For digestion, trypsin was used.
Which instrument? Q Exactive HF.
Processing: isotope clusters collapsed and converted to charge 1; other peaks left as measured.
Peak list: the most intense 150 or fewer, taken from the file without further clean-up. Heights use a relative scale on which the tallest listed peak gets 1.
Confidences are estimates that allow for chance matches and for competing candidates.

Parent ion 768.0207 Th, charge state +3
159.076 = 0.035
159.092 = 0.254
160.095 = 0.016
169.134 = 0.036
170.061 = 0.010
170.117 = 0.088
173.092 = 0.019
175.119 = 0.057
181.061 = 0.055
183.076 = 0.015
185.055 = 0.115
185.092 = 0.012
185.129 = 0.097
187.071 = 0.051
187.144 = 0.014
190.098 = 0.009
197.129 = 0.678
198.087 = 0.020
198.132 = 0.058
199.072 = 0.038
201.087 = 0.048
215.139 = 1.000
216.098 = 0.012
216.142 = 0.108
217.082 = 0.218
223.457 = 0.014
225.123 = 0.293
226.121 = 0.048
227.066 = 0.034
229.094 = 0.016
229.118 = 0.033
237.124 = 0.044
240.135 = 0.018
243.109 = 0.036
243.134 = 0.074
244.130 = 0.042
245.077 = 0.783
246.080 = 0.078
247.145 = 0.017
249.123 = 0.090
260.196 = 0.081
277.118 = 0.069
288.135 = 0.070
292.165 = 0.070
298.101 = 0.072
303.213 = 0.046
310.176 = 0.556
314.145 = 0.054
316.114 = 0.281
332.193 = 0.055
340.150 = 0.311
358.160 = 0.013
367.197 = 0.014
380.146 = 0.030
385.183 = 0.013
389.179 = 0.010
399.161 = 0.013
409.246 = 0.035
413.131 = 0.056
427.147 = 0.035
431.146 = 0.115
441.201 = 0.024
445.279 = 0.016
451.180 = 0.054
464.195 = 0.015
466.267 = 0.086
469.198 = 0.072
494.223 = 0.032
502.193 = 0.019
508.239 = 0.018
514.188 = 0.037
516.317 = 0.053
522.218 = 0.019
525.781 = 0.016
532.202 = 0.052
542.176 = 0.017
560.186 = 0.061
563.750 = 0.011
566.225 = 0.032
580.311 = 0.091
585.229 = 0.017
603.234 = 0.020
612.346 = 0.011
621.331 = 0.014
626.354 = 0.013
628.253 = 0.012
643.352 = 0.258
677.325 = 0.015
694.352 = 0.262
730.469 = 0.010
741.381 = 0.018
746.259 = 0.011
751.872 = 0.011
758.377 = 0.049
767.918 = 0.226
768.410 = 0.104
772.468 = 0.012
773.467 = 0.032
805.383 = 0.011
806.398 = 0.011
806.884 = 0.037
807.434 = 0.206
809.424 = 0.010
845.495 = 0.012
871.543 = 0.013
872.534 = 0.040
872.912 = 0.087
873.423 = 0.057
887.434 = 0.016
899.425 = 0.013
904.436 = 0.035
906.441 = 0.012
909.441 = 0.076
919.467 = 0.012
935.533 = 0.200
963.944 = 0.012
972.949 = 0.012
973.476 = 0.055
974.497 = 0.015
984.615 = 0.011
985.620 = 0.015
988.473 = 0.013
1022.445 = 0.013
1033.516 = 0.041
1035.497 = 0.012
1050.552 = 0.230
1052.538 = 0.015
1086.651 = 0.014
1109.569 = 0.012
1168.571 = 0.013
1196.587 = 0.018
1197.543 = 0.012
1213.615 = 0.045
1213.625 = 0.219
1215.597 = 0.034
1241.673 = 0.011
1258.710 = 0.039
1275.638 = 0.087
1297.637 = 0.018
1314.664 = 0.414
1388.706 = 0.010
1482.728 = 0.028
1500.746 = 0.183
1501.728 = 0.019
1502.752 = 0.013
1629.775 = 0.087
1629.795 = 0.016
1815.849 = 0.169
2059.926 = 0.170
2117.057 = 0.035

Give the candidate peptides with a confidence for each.
EIDEADEWTYDKINNGVYK (confidence 0.99)

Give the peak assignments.
- a(2), 215.139
- internal DE, 245.077
- y(2), 310.176
- y(11), 1314.664
- b(3)-H2O, 340.150
- b(2)-H2O, 225.123
- internal DEA, 316.114
- y(6), 694.352
- imm W, 159.092
- y(9), 1050.552
- y(10), 1213.625
- internal DE-CO, 217.082
- y(7), 807.434
- y(8), 935.533
- y(12), 1500.746
- y(17), 2059.926
- y(15), 1815.849
- a(2) M+1, 216.142
- y(5), 580.311
- y(14)++, 872.912
- y(4), 466.267
- internal DE M+1, 246.080
- b(2), 243.134
- internal DEA-H2O, 298.101
- b(4)-H2O, 469.198
- internal WT, 288.135
- y(2)-H2O, 292.165
- internal DEWT, 532.202
- internal AD, 187.071
- internal EA, 201.087
- internal DK, 244.130
- y(9)-NH3, 1033.516
- y(13)-NH3++, 806.884
- internal AD-CO, 159.076
- y(3), 409.246
- internal DE-H2O, 227.066
- internal ID, 229.118
- internal WTYD, 566.225
- internal TYD, 380.146
- y(12)-H2O, 1482.728
- internal EA-CO, 173.092
- internal ADEW, 502.193
- internal TYDK, 508.239
- y(11)-NH3, 1297.637
- y(10)-NH3, 1196.587
- imm W M+1, 160.095
- y(9)++, 525.781
- y(13), 1629.795
- internal NN, 229.094
- y(6)-NH3, 677.325
- internal EA-H2O, 183.076
- y(15)-H2O++, 899.425
- b(3), 358.160
- internal NNGV, 385.183
- y(16)-H2O++, 963.944
- y(16)++, 972.949
- y(13)-H2O++, 806.398

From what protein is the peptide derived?
GST C-terminal domain-containing protein (BJF96_g2439, A0A2J8DIH4), residues 186 to 204.

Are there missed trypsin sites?
missed=1; after K12.